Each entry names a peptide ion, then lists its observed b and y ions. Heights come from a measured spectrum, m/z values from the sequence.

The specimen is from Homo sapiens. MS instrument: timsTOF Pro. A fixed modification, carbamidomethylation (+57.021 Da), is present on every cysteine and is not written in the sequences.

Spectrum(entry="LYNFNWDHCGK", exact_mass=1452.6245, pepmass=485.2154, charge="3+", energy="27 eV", data=[(501.224, 56, "y4"), (589.246, 100, "y9²⁺"), (616.251, 63, "y5"), (670.777, 86, "y10²⁺"), (802.330, 45, "y6"), (916.373, 50, "y7"), (1063.441, 85, "y8")])

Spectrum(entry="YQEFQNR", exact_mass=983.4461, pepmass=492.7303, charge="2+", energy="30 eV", data=[(289.162, 24, "y2"), (292.129, 34, "b2"), (417.220, 50, "y3"), (564.289, 100, "y4"), (693.331, 59, "y5"), (810.342, 30, "b6"), (821.390, 56, "y6")])

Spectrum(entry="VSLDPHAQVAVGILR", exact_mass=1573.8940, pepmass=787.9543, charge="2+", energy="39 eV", data=[(288.203, 51, "y2"), (300.192, 58, "b3"), (415.219, 28, "b4"), (512.271, 41, "b5"), (557.377, 20, "y5"), (628.414, 48, "y6"), (649.330, 100, "b6"), (720.367, 51, "b7"), (727.482, 53, "y7"), (848.426, 32, "b8"), (855.541, 18, "y8"), (926.578, 53, "y9"), (1018.532, 15, "b10"), (1063.637, 23, "y10"), (1117.600, 42, "b11"), (1160.690, 45, "y11"), (1174.621, 37, "b12"), (1275.717, 58, "y12"), (1388.801, 23, "y13")])

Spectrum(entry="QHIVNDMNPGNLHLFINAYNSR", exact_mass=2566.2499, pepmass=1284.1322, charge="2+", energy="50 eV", data=[(610.294, 79, "y5"), (707.347, 66, "b6"), (724.337, 92, "y6"), (837.421, 74, "y7"), (952.431, 91, "b8"), (1097.574, 100, "y9")])

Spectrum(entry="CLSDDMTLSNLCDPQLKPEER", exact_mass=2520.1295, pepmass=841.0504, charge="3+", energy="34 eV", data=[(274.122, 47, "b2"), (361.154, 56, "b3"), (476.181, 32, "b4"), (498.777, 44, "y8²⁺"), (530.257, 28, "y4"), (556.291, 41, "y9²⁺"), (591.208, 25, "b5"), (722.248, 38, "b6"), (793.386, 30, "y13²⁺"), (823.296, 23, "b7"), (849.928, 34, "y14²⁺"), (899.495, 9, "y7"), (900.451, 40, "y15²⁺"), (936.380, 28, "b8"), (965.972, 37, "y16²⁺"), (996.547, 29, "y8"), (1023.412, 22, "b9"), (1023.485, 26, "y17²⁺"), (1080.999, 33, "y18²⁺"), (1109.495, 24, "b19²⁺"), (1124.515, 100, "y19²⁺"), (1250.539, 27, "b11")])

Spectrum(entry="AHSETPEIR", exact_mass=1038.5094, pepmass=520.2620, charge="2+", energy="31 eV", data=[(209.103, 35, "b2"), (288.203, 54, "y2"), (296.135, 42, "b3"), (425.178, 5, "b4"), (514.298, 60, "y4"), (526.226, 53, "b5"), (615.346, 46, "y5"), (623.278, 34, "b6"), (744.389, 91, "y6"), (831.421, 100, "y7"), (865.405, 7, "b8")])

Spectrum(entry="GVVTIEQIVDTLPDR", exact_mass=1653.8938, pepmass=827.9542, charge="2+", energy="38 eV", data=[(357.213, 34, "b4"), (387.199, 43, "y3"), (470.297, 20, "b5"), (500.283, 40, "y4"), (599.340, 68, "b6"), (601.330, 56, "y5"), (716.357, 55, "y6"), (727.398, 37, "b7"), (815.426, 32, "y7"), (840.483, 60, "b8"), (928.510, 100, "y8"), (939.551, 22, "b9"), (1054.578, 23, "b10"), (1056.568, 39, "y9"), (1185.611, 65, "y10"), (1298.695, 45, "y11"), (1399.743, 35, "y12")])

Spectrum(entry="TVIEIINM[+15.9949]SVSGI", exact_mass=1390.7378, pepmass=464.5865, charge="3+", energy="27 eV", data=[(443.250, 100, "b4"), (462.256, 87, "y5"), (836.418, 87, "y8")])

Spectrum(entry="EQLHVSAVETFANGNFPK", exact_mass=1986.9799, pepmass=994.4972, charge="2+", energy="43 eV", data=[(244.166, 61, "y2"), (508.251, 59, "b4"), (562.298, 81, "y5"), (607.320, 49, "b5"), (676.341, 38, "y6"), (747.378, 50, "y7"), (864.457, 10, "b8"), (993.500, 63, "b9"), (995.495, 100, "y9"), (1223.605, 46, "y11"), (1294.643, 60, "y12")])

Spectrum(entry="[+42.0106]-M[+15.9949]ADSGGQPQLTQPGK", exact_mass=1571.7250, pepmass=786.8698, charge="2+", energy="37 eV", data=[(530.293, 64, "y5"), (643.377, 51, "y6"), (705.251, 43, "b7"), (771.436, 49, "y7"), (802.304, 11, "b8"), (868.489, 100, "y8"), (930.362, 36, "b9"), (1043.446, 70, "b10"), (1053.569, 5, "y10"), (1426.627, 91, "b14")])